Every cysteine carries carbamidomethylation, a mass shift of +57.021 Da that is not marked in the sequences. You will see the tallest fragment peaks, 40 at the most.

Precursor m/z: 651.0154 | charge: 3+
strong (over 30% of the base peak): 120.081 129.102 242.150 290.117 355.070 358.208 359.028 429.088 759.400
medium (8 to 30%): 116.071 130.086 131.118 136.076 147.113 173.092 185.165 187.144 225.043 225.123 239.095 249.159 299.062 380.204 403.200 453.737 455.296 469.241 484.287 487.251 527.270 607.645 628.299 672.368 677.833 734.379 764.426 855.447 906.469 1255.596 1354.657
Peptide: IQK(gg)LVSDFFSGKEPNK (confidence 99%)
Modifications: a diglycine remnant of ubiquitin on K3
Theoretical neutral mass: 1950.0211 Da
Mass error: +1.7 ppm
Matched intensity: 60%
Bonds covered: 11 of 15
Protein: Transcriptional coregulator SSA1 (A0A0F7SQV1)
Location: 346-361
Measured neutral mass: 1950.024 Da
Order not fixed by the main ion series: I1-Q2, S6-D7, G11-K12, P14-N15
Labelled peaks: 120.081 imm(F), 129.102 y1-H2O, 130.086 y1-NH3, 147.113 y1, 225.123 b2-NH3, 242.150 b2, 358.208 y3, 380.204 y7 2+, 453.737 y8 2+, 455.296 K(gg)LV internal, 469.241 y4-H2O, 484.287 b3, 487.251 y4, 527.270 y9 2+, 628.299 y11 2+, 672.368 y6, 677.833 y12 2+, 734.379 y13 2+, 759.400 y7, 855.447 y14 2+, 906.469 y8, 1255.596 y11, 1354.657 y12

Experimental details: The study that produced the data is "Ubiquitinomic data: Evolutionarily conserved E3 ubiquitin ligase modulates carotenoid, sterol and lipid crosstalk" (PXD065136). Sampled organism(s): Phaffia rhodozyma. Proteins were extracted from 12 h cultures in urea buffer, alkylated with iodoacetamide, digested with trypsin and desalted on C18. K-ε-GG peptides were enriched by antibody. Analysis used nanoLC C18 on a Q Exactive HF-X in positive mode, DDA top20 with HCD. Sample details: strain: CBS 6938; genotype: wild type; material: cells; time: 12 h culture; extract: K-ε-GG ubiquitin remnant peptide enrichment. Digestion enzyme: trypsin. How were the spectra acquired? On Q Exactive HF-X, using HCD.